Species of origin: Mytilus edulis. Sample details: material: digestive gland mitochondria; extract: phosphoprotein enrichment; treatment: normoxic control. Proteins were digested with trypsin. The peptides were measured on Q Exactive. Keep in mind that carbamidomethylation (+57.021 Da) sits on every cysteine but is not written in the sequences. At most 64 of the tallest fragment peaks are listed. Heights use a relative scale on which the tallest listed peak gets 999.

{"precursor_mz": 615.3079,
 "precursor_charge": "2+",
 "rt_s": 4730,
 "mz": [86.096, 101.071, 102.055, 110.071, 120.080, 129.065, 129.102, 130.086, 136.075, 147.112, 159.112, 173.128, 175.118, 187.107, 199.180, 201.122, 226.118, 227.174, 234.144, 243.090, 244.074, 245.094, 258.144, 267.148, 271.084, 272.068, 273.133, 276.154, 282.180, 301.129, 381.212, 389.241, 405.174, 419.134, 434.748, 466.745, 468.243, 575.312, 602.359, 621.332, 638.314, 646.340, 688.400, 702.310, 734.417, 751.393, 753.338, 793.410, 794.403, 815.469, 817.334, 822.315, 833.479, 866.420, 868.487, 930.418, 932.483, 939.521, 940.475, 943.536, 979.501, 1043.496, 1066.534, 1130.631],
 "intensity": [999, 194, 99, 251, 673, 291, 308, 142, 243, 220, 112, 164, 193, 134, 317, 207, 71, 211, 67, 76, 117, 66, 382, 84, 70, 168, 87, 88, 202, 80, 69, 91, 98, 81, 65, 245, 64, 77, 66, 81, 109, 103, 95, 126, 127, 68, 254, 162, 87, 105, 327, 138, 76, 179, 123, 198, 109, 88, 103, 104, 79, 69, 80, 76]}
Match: VSLIDM[Oxidation]SSFSK, 99%
Formula: C53H88N12O19S
Theoretical neutral mass: 1228.6009 Da
Explained intensity: 43%
Protein: PDPR (MEDL_41293, A0A8S3T426)
Protein positions: 340-350
Neutral mass: 1228.601 Da
Order not fixed by the main ion series: V1-S2, M6-S7
Assignments: {"y1": 147.11, "y2": 234.14, "y3": 381.21, "y4": 468.24, "y6": 702.31, "y7": 817.33, "y8": 930.42, "y9": 1043.50, "b2": 187.11, "y1-H2O": 129.10, "y1-NH3": 130.09, "y6-CH4SO": 638.31, "y7-CH4SO": 753.34, "y8-CH4SO": 866.42, "y9-CH4SO": 979.50, "y10-CH4SO": 1066.53, "b3-H2O": 282.18, "a2": 159.11, "Imm-L/I": 86.10, "Imm-F": 120.08}
Apparently also in the isolation window: QCFFEQIEK [z=2] - y2 276.15, y3 389.24, y5 646.34, y6 793.41, y7 940.48